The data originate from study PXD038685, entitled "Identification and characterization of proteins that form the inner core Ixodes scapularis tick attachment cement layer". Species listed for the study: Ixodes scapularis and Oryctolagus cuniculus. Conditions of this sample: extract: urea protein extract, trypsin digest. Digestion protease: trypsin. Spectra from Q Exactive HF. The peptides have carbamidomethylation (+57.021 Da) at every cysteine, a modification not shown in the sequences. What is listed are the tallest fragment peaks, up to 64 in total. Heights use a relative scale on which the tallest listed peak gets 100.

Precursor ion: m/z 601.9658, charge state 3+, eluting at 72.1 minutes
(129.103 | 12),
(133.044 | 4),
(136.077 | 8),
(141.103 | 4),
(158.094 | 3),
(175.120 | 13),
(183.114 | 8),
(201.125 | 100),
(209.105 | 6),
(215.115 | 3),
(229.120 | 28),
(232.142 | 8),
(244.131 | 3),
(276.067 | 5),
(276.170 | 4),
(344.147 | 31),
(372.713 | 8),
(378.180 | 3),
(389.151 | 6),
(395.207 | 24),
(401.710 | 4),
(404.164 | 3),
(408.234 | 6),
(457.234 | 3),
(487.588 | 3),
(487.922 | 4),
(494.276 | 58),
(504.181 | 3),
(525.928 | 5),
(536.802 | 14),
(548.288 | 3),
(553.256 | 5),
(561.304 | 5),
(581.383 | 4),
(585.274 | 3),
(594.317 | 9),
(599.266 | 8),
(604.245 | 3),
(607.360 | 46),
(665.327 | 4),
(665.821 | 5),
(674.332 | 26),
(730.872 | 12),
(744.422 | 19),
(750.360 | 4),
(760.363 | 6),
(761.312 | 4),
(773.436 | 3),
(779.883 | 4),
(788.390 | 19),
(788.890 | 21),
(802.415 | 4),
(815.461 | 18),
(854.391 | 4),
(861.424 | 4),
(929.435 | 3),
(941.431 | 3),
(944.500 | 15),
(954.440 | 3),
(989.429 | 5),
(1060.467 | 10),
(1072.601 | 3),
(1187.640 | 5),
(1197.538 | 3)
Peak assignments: y1 175.120; y2 232.142; y3 395.207; y4 494.276; y5 607.360; y6 744.422; y6++ 372.713; y7 815.461; y7++ 408.234; y8 944.500; y9 1072.601; y9++ 536.802; y10 1187.640; y10++ 594.317; y11++ 674.332; y12++ 730.872; y12+++ 487.588; y13++ 788.390; y13+++ 525.928; b2 229.120; b3 344.147; b4 457.234; b8 989.429; b9 1060.467; b10 1197.538; b10++ 599.266; y1-NH3 158.094; y2-NH3 215.115; y3-NH3 378.180; y11-H2O++ 665.327; y11-NH3++ 665.821; y13-NH3++ 779.883; a2 201.125; int(AH) 209.105; int(DK) 244.131; int(CD) 276.067; int(DLC) 389.151; int(CDK) 404.164; int(DLCD) 504.181; immonium C(cam) 133.044; immonium Y 136.077; y12+++ isotope 487.922; y13++ isotope 788.890
Peptide call: DLDLCDKEAHIVYGR 99%
PTMs: only the fixed ones
Monoisotopic mass: 1802.8621 Da
Matched intensity: 86%
Bonds covered: 13 of 14
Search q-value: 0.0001
Protein: Hemelipoglycoprotein, putative (IscW_ISCW012423, B7QGE2)